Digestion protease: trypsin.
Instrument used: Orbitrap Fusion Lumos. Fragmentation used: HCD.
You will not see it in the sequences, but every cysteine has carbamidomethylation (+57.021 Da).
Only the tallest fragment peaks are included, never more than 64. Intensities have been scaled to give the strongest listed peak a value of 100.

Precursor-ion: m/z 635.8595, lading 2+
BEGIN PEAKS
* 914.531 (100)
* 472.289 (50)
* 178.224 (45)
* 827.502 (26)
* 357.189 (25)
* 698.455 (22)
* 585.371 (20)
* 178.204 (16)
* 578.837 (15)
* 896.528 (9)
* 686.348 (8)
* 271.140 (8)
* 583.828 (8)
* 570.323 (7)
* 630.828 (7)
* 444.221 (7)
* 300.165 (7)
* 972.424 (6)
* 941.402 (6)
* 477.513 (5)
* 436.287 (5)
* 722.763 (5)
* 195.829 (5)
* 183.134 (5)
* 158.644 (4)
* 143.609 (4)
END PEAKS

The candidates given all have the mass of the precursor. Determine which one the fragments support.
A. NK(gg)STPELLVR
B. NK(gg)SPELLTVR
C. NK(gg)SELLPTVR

Answer: C
Matching b and y ions: 5 for A, 5 for B and 9 for C.

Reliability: very strong
Peak annotations:
914.531: y8
472.289: y4
827.502: y7
357.189: b2
698.455: y6
585.371: y5
578.837: y9^2
896.528: y8-H2O
686.348: b5
570.323: y9-NH3^2
444.221: b3